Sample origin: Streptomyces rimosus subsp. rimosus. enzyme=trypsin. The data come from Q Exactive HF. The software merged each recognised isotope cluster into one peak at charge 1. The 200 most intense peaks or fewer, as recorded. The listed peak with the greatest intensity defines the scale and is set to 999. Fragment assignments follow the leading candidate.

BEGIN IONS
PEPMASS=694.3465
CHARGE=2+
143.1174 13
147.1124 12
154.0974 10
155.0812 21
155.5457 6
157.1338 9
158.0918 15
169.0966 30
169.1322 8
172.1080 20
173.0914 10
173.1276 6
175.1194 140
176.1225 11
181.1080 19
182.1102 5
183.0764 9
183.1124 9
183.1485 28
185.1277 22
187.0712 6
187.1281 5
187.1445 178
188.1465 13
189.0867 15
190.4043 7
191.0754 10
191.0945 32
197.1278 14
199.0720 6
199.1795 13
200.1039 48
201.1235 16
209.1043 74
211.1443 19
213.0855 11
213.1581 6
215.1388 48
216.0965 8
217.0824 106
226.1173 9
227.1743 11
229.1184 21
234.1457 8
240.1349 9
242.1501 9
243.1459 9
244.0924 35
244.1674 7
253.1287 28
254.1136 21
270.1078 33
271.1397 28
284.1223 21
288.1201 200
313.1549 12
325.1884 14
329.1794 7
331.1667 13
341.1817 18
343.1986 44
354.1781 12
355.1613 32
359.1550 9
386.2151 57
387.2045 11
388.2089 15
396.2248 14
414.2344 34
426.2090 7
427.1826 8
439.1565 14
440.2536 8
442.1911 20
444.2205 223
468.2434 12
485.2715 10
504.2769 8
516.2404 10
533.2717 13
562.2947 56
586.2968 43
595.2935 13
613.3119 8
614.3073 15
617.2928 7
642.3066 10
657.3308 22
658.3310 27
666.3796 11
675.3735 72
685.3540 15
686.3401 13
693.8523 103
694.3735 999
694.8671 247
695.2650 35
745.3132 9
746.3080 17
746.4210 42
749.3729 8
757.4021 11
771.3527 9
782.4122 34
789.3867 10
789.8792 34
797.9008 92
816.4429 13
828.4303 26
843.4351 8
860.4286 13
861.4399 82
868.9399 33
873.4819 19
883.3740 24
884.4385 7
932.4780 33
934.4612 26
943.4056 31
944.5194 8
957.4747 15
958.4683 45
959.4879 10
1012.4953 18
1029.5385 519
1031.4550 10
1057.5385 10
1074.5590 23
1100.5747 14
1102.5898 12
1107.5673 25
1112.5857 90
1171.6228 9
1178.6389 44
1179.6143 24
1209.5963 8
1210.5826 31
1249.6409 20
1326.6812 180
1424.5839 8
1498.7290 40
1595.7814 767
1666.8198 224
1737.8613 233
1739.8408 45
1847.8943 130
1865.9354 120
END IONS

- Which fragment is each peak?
  175.1194 (y1+); 562.2947 (y6+); 675.3735 (y7+); 746.4210 (y8+); 861.4399 (y9+); 932.4780 (y10+); 1029.5385 (y11+); 1100.5747 (y12+); 1171.6228 (y13+); 586.2968 (y13++); 217.0824 (b2+); 288.1201 (b3+); 359.1550 (b4+); 158.0918 (y1-NH3+); 386.2151 (y4-H2O+); 387.2045 (y4-NH3+); 843.4351 (y9-H2O+); 1012.4953 (y11-NH3+); 199.0720 (b2-H2O+); 270.1078 (b3-H2O+); 189.0867 (a2+); 685.3540 (precursor-H2O++); 240.1349 (internal AAP); 242.1501 (internal ALG); 284.1223 (internal PAD); 343.1986 (internal ALGT); 355.1613 (internal DAAP); 468.2434 (internal PADAL); 176.1225 (y1+ 13C)

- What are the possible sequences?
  {"TDAAPADALGTSAAR": "99%"}

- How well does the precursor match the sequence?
  Since the calculated m/z is 694.3442, the error works out to +3.3 ppm.

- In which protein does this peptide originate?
  Tryptophan--tRNA ligase (trpS1, A0ABY3YUC2), residues 14 to 28.

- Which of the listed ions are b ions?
  b2, b3 and b4.